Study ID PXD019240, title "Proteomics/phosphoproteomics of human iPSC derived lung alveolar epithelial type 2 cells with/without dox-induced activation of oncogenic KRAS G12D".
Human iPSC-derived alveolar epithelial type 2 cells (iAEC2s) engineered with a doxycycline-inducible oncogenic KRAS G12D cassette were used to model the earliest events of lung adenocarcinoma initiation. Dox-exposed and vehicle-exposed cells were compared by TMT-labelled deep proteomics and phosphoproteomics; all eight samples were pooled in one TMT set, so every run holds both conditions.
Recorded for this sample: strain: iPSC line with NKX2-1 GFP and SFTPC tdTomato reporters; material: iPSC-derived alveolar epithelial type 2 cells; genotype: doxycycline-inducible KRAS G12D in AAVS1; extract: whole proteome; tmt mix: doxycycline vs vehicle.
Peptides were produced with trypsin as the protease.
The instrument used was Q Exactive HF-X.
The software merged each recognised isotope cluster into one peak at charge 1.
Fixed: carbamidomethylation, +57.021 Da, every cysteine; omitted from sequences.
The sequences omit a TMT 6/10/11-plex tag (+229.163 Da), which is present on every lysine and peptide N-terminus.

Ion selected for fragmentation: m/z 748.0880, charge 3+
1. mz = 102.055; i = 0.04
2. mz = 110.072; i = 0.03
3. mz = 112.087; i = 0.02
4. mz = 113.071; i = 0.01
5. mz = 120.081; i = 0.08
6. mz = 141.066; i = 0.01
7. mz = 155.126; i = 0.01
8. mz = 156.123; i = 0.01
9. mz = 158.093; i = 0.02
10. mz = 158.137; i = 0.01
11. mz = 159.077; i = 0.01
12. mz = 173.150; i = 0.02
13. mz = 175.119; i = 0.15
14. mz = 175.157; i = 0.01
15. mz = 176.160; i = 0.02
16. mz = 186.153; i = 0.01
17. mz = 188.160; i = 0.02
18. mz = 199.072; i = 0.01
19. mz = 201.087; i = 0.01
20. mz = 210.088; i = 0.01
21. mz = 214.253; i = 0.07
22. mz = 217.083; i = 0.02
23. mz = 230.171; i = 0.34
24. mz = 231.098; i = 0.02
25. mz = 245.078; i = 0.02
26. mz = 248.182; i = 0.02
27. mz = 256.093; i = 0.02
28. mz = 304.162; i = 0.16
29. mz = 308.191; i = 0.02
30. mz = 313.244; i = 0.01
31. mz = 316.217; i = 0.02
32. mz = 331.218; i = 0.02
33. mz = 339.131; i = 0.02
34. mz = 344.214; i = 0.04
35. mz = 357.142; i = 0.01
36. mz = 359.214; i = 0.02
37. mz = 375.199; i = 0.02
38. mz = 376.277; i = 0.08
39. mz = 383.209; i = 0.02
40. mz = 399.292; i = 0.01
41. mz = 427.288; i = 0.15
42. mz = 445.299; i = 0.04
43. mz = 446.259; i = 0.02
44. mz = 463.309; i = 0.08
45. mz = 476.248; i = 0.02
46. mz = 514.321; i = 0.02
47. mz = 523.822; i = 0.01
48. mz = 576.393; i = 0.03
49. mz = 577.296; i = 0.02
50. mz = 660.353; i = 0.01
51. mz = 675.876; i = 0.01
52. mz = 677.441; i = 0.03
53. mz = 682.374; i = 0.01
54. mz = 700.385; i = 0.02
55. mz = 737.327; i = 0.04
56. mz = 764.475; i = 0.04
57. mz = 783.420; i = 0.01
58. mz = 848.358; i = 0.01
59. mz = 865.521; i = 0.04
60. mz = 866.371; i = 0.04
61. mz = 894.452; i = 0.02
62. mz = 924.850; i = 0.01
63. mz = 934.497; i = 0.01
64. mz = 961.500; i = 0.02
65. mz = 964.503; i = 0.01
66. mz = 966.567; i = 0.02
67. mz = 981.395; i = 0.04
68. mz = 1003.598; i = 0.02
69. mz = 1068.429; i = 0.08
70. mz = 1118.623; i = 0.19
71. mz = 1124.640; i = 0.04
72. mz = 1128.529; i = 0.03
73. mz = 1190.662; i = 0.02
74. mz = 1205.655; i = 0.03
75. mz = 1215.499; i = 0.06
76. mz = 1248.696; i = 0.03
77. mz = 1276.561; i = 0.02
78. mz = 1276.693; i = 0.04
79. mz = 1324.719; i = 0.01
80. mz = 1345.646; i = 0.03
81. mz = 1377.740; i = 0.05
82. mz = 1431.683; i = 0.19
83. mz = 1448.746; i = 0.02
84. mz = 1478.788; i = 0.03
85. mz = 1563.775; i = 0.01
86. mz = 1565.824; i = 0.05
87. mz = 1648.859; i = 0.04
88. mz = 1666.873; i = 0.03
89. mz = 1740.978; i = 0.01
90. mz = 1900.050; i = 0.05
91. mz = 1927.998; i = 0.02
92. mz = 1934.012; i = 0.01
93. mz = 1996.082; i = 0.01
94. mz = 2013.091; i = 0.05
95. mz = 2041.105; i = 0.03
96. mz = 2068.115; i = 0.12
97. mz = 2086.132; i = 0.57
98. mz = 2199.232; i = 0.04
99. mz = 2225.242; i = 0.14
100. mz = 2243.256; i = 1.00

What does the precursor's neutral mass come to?
2241.242 Da, i.e. (m/z − 1.00728) × 3.

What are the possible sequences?
NGTSGKDSATTSTLSK
Chance of being right: 99%

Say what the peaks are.
ion	m/z
whole tag	230.171
a1	316.217
b1	344.214
y1	376.277
y2-H2O	445.299
y2	463.309
y3	576.393
y4	677.441
y5	764.475
b12²⁺	783.420
y6	865.521
y7	966.567
b6	1003.598
b7	1118.623
y9	1124.640
b8	1205.655
a9	1248.696
b9	1276.693
b10	1377.740
b11	1478.788
b12	1565.824
b13-H2O	1648.859
b13	1666.873
y13	1740.978